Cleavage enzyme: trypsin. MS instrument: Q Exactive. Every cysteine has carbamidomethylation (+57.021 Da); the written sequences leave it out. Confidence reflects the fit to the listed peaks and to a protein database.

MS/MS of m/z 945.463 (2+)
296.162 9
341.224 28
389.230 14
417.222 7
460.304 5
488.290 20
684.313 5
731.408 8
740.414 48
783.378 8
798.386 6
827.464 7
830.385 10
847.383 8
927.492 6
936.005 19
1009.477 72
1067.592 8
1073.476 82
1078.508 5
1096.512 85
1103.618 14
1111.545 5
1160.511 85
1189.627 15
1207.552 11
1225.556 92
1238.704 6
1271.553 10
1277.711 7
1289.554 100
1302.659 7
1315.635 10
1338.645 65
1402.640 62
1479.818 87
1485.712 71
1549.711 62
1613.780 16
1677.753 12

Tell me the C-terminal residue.
R = arginine.

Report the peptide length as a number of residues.
Its length is 15 residues.

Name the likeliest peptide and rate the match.
VIQFLESPEYNM[Oxidation]FTR
ID confidence: confident, 99%
Other contenders: -

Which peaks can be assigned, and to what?
y(10) 1289.554, y(10)-CH4SO 1225.556, y(9) 1160.511, y(9)-CH4SO 1096.512, y(8) 1073.476, y(8)-CH4SO 1009.477, y(12)-CH4SO 1485.712, y(11)-CH4SO 1338.645, y(11) 1402.640, y(12) 1549.711, b(3) 341.224, b(4) 488.290, y(13) 1677.753, y(13)-H2O²⁺ 830.385, y(10)-H2O 1271.553, y(6) 847.383, y(6)-CH4SO 783.378, y(5) 684.313